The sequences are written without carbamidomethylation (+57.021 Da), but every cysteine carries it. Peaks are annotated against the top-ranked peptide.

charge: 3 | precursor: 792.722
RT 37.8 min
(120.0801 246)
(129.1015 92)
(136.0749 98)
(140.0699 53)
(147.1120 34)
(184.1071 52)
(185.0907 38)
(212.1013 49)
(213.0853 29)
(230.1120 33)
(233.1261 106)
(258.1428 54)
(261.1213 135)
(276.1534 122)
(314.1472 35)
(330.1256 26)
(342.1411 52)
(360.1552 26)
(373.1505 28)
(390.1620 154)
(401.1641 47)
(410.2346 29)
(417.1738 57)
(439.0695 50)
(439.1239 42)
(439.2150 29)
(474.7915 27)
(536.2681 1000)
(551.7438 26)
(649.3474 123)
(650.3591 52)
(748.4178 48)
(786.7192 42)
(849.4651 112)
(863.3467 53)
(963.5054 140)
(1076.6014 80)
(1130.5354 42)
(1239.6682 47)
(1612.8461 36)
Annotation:
120.0801 Imm-F
129.1015 y1-H2O
136.0749 Imm-Y
147.1120 y1
212.1013 b2-H2O
213.0853 b2-NH3
230.1120 b2
233.1261 internal PY-CO
258.1428 y2-H2O
261.1213 internal PY
276.1534 y2
360.1552 b3-NH3
390.1620 internal PYE
417.1738 b4-NH3
439.2150 y3
536.2681 y4
649.3474 y5
748.4178 y6
786.7192 p-H2O+++
849.4651 y7
863.3467 b9-H2O
963.5054 y8
Hits:
#1 QTFGSSGTDKQYLNTVIPYEK	secure, 99%
Modified residues: none; Monoisotopic mass: 2375.1645 Da; Source protein: Fasciculation and elongation protein zeta-1 (FEZ1, Q99689); Residues: 330-350; Taxon: Homo sapiens; Residues whose order the peaks leave open: Q1-T2, F3-L13

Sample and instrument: Species of origin: Homo sapiens. Digestion was done with trypsin. Fragmentation was done with HCD.